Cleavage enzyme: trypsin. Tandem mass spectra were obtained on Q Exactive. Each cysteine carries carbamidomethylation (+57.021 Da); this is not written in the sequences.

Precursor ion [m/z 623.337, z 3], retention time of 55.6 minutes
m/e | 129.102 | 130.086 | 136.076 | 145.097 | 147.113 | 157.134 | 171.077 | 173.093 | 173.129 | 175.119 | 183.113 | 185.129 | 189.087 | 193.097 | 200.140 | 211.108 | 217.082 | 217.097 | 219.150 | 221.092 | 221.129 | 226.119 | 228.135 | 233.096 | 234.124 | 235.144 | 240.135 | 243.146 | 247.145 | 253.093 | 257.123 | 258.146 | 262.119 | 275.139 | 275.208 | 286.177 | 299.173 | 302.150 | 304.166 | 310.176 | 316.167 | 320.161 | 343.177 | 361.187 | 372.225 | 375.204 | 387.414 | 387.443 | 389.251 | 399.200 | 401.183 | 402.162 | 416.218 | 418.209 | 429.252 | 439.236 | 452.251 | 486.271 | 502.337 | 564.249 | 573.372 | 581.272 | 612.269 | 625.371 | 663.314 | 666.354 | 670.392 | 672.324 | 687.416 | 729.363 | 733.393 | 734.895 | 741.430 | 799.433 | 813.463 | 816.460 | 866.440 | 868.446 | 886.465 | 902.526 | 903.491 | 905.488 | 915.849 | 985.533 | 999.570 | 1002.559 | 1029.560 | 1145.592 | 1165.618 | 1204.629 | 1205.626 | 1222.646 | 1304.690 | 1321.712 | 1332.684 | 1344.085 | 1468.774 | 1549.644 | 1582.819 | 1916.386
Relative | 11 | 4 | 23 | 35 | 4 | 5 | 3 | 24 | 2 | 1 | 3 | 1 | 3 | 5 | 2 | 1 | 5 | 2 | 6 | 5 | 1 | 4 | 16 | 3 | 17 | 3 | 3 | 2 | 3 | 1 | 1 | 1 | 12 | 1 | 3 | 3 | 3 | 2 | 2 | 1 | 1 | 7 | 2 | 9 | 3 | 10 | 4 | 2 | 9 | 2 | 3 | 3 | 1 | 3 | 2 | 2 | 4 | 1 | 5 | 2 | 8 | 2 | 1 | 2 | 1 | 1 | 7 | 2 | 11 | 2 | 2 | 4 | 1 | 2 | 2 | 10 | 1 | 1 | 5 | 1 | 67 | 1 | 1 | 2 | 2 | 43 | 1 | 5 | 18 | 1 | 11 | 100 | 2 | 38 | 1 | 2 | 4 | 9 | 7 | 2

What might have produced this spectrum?
TAINFVGYVSENALNKK, 99%

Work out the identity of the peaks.
147.113: y1, 275.208: y2, 389.251: y3, 502.337: y4, 573.372: y5, 687.416: y6, 816.460: y7, 903.491: y8, 452.251: y8++, 1002.559: y9, 1165.618: y10, 1222.646: y11, 1321.712: y12, 1468.774: y13, 734.895: y13++, 1582.819: y14, 173.093: b2, 286.177: b3, 866.440: b8, 129.102: y1-H2O, 130.086: y1-NH3, 372.225: y3-NH3, 670.392: y6-NH3, 799.433: y7-NH3, 886.465: y8-NH3, 985.533: y9-NH3, 1204.629: y11-H2O, 1205.626: y11-NH3, 1304.690: y12-NH3, 145.097: a2, 157.134: int. AI-CO, 185.129: int. AI, 189.087: int. SE-CO, 193.097: int. GY-CO, 200.140: int. IN-CO, 217.082: int. SE, 219.150: int. FV-CO, 221.092: int. GY, 228.135: int. IN, 234.124: int. NF-CO, 243.146: int. NK, 247.145: int. FV, 262.119: int. NF, 299.173: int. AIN, 304.166: int. FVG, 320.161: int. VGY, 361.187: int. NFV, 375.204: int. INF, 402.162: int. SENA, 418.209: int. NFVG, 136.076: immonium Y

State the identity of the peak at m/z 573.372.
The peak at m/z 573.372 comes from y5, that is, the last 5 residues (ALNKK), charge 1+.

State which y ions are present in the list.
y1, y2, y3, y4, y5, y6, y7, y8, y9, y10, y11, y12, y13 and y14.

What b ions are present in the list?
b2, b3 and b8.